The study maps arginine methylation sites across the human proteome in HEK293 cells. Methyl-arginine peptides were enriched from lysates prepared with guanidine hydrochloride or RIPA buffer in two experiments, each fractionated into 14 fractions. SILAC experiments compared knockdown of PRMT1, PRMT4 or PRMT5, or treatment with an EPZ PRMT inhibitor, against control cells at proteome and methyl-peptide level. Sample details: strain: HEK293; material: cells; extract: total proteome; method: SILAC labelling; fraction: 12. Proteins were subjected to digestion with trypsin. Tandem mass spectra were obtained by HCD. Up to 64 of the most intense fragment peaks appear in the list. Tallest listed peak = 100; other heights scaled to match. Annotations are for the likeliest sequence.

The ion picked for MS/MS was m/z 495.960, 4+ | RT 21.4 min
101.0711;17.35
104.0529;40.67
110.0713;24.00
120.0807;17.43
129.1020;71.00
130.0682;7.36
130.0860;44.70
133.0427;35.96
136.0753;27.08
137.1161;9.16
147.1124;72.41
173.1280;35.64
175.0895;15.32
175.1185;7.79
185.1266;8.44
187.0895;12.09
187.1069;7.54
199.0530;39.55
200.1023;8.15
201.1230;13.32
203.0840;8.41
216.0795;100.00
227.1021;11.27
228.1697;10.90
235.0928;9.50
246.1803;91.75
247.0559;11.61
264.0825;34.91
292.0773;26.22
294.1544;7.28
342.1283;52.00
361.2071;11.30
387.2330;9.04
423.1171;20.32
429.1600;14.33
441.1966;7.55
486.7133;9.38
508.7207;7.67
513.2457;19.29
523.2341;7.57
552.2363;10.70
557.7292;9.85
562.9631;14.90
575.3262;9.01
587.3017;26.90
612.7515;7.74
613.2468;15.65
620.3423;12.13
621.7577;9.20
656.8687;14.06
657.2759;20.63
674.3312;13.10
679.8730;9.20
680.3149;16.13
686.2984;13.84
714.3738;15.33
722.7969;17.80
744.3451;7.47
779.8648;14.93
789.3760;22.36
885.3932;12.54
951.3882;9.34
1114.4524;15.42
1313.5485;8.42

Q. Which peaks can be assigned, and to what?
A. 147.1124 [y1 +K], 246.1803 [y2 +V], 361.2071 [y3 +D], 587.3017 [y5 +PE], 294.1544 [y5 2+], 674.3312 [y6 +S], 680.3149 [y11 2+], 744.3451 [y12 2+ +Q], 779.8648 [y13 2+ +A], 292.0773 [b2 +C[+57.0215]M], 423.1171 [b3 +M], 129.1020 [y1-H2O], 130.0860 [y1-NH3], 228.1697 [y2-H2O], 133.0427 [a1], 264.0825 [a2], 175.0895 [MA-CO internal], 200.1023 [AQ internal], 203.0840 [MA internal], 227.1021 [PE internal], 342.1283 [PED internal], 429.1600 [DSPE internal], 441.1966 [PEDV internal], 523.2341 [NRHD internal], 101.0711 [immonium Q], 104.0529 [immonium M], 110.0713 [immonium H], 136.0753 [immonium Y]

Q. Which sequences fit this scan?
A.
1. C[+57.0215]MMAQYNRHDSPEDVK	90%

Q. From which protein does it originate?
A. Stress-induced-phosphoprotein 1 (STIP1, P31948), residues 471 to 486.